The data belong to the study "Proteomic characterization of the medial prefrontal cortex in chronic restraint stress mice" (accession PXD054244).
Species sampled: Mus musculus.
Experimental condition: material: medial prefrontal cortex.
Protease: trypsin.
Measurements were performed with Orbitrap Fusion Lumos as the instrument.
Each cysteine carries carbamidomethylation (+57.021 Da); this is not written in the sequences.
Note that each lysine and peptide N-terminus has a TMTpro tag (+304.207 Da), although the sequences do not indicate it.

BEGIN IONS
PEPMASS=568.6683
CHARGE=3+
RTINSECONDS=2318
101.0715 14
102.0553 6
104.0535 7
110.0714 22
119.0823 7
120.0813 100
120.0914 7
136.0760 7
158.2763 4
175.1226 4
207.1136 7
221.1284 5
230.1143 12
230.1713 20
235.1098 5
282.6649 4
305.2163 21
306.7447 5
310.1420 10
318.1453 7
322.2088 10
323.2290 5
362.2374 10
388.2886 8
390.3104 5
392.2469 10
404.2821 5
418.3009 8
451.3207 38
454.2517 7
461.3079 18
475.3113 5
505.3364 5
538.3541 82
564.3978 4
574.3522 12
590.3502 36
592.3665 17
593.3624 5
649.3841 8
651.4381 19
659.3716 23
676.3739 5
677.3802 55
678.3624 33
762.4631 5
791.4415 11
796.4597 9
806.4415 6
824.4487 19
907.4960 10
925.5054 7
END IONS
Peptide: GVESFTQISK
Certainty: 0.99
Alternative assignments: none
Elemental formula: C64[13C]14H128N14[15N]4O23
Theoretical neutral mass: 1702.9751 Da
Mass error: +4.7 ppm
Share of listed intensity explained: 66%
Backbone bonds with an ion: 9 of 9
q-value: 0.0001
Residues the ladder does not order: none
Assigned peaks:
| m/z | ion |
|---|---|
| 120.0813 | immonium F |
| 538.3541 | y2 |
| 677.3802 | b4 |
| 451.3207 | y1 |
| 590.3502 | b3 |
| 659.3716 | b4-H2O |
| 305.2163 | tag ion |
| 651.4381 | y3 |
| 824.4487 | b5 |
| 461.3079 | b2 |
| 101.0715 | immonium Q |
| 230.1143 | internal-TQ |
| 907.4960 | b6-H2O |
| 362.2374 | b1 |
| 796.4597 | a5 |
| 649.3841 | a4 |
| 925.5054 | b6 |
| 207.1136 | internal-SF-CO |
| 102.0553 | immonium E |
| 806.4415 | b5-H2O |
| 235.1098 | internal-SF |
| 762.4631 | y4-NH3 |